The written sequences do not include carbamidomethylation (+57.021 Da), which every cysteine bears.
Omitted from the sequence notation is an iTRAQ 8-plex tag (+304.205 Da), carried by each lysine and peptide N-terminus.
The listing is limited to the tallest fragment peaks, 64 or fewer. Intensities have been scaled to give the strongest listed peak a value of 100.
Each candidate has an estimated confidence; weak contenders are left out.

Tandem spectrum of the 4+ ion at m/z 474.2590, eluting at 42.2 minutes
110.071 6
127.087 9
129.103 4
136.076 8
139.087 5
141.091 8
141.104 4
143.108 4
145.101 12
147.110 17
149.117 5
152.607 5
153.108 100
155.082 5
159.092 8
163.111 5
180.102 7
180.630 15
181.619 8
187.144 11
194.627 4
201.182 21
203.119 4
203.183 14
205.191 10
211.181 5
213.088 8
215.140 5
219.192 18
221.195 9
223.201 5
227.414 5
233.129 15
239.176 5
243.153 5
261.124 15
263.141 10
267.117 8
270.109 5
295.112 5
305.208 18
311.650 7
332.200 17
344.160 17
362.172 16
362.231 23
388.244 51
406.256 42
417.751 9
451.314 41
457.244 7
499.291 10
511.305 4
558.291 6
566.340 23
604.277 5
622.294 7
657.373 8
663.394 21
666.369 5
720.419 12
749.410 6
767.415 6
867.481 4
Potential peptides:
1. TPYTIM[Oxidation]FGPDK [secure]
PTMs: oxidation on M6 | Calculated mass: 1893.0167 Da | Share of listed intensity explained: 30% | Bonds covered: 8 of 10 | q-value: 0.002 | Stretches of unproven order: P2-Y3, I5-M6
Assignments:
mz,ion
451.314,y(1)
566.340,y(2)
663.394,y(3)
332.200,y(3)(2+)
720.419,y(4)
867.481,y(5)
406.256,b(1)
666.369,b(3)
767.415,b(4)
749.410,b(4)-H2O
344.160,int. TIM[Oxidation]-H2O
362.172,int. TIM[Oxidation]
136.076,immonium Y
305.208,tag ion

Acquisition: The sample was taken from Capra hircus. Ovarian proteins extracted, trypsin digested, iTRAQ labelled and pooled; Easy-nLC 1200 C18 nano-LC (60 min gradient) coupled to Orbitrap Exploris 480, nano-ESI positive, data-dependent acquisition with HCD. The sample: strain: Anhui white goat; material: ovary; itraq mix: prepubertal and pubertal ovaries. Digestion enzyme: trypsin.